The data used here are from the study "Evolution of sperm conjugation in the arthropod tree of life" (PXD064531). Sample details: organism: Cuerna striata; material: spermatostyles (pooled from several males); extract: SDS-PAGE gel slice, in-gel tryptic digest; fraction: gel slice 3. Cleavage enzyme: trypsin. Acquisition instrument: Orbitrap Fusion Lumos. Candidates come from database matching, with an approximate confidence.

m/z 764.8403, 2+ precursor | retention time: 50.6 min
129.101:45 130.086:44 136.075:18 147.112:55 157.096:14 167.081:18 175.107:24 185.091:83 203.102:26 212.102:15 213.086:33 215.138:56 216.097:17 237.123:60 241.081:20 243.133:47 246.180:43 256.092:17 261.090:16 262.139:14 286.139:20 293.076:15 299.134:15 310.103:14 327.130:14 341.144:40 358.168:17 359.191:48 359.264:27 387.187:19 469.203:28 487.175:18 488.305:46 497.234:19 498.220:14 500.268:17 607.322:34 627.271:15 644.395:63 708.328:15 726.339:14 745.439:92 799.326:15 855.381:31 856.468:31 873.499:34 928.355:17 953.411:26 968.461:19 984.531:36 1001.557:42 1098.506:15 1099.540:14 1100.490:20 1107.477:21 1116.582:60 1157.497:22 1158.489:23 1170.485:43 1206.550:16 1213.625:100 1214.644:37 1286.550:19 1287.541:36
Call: LEEGFC[+57.0215]YRDPDK 99%
Calculated mass: 1527.6664 Da | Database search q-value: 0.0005
What each peak is:
147.112,y1
262.139,y2
359.191,y3
953.411,y7
1100.490,y8
1157.497,y9
1286.550,y10
243.133,b2
1170.485,b9
129.101,y1-H2O
130.086,y1-NH3
215.138,a2
627.271,internal FC[+57.0215]YR
136.075,imm. Y
Looks chimeric with: TTNPDQQTGVEIVK (2+), giving b2 203.102, y2 246.180, y3 359.264, y4 488.305, y6 644.395, y7 745.439, y8 873.499, y9 1001.557, y10 1116.582